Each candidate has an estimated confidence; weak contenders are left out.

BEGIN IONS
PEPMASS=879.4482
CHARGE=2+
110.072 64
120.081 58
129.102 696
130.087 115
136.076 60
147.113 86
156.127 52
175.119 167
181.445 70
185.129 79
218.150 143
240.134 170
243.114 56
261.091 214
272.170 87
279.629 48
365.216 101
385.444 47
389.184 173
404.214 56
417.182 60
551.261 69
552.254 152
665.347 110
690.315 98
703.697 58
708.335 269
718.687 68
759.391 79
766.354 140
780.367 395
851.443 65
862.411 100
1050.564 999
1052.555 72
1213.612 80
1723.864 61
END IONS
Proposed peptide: GVMEKYPPYQSIFAK
Confidence: 0.90
Elemental formula: C83H124N18O22S
Theoretical neutral mass: 1756.8858 Da
Mass error: -2.3 ppm
Matched intensity: 58%
Bonds covered: 5 of 14
Protein: V-type proton ATPase subunit (LOC100827887, I1HNY4)
Location: 266-280
Species: Brachypodium distachyon
Observed mass: 1756.882 Da
Annotation:
147.113 → y1
218.150 → y2
365.216 → y3
1050.564 → y9
417.182 → b4
708.335 → b6
130.087 → y1-NH3
129.102 → a2
389.184 → a4
261.091 → internal ME
552.254 → internal MEKY
120.081 → Imm-F
136.076 → Imm-Y

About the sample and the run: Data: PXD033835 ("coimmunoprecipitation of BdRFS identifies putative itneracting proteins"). Source organism: Brachypodium distachyon. Recorded for this sample: material: leaf; health: healthy; extract: co-immunoprecipitation eluate, in-gel trypsin digest. Enzyme used for proteolysis: trypsin. Acquisition instrument: Q Exactive HF. Fragment m/z values are singly charged equivalents where a charge could be assigned, and as recorded otherwise.